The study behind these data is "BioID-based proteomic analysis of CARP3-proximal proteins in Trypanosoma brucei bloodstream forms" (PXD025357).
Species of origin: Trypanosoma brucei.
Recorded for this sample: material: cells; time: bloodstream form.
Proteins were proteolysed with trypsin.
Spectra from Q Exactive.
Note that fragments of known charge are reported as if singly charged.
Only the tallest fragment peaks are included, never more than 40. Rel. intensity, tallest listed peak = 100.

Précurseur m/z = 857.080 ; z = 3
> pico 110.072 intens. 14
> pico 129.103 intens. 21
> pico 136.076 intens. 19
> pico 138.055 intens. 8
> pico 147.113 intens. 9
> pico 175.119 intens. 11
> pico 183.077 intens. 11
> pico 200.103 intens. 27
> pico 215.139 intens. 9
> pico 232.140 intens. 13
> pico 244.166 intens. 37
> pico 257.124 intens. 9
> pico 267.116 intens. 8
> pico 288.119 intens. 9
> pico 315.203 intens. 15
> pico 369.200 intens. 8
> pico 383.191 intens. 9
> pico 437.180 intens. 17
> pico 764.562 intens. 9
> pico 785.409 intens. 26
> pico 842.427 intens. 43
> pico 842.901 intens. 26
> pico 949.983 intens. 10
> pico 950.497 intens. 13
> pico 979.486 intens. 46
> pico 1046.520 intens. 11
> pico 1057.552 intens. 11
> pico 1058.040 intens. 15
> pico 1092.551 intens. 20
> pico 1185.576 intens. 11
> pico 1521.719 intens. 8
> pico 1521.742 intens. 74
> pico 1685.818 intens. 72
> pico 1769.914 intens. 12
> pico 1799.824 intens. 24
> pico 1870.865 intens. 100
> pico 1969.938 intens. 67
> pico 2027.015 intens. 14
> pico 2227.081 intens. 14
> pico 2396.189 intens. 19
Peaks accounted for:
175.119	y1
232.140	y2
369.200	y3
785.409	y7
842.427	y8
979.486	y9
1521.742	y14
842.901	y15^2
1799.824	y16
1870.865	y17
1969.938	y18
1185.576	y22^2
200.103	b2
257.124	b3
183.077	b2-NH3
215.139	int(TL)
288.119	int(GET)
110.072	Imm-H
136.076	Imm-Y
Ranked matches:
1. AQGETLVADYPC(+71.04)SAIHGPGYVHGR, probability 70%